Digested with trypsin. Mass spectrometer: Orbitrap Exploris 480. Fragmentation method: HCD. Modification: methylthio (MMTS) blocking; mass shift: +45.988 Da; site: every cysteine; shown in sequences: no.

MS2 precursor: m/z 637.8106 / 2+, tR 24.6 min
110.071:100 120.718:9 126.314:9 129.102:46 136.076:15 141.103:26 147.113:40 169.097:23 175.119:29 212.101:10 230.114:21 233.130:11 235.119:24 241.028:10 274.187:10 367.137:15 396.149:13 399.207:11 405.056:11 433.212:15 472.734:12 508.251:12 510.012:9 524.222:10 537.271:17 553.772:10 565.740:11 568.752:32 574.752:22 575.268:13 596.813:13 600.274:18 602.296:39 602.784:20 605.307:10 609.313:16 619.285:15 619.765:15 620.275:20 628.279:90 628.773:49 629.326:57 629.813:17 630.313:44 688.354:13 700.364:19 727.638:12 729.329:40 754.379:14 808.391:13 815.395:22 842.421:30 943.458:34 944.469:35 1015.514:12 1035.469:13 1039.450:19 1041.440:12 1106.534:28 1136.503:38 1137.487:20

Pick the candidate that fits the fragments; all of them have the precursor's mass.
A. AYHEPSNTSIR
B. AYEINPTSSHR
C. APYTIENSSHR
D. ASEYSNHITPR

Option C.

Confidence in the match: 99%
Matched peaks: y(1) 175.12, y(3) 399.21, y(5) 600.27, y(6) 729.33, y(7) 842.42, y(8) 943.46, y(9) 1106.53, y(9)(2+) 553.77, y(10)(2+) 602.30, b(2) 169.10, b(4) 433.21, a(2) 141.10, Imm-H 110.07, Imm-Y 136.08, y(8)+i 944.47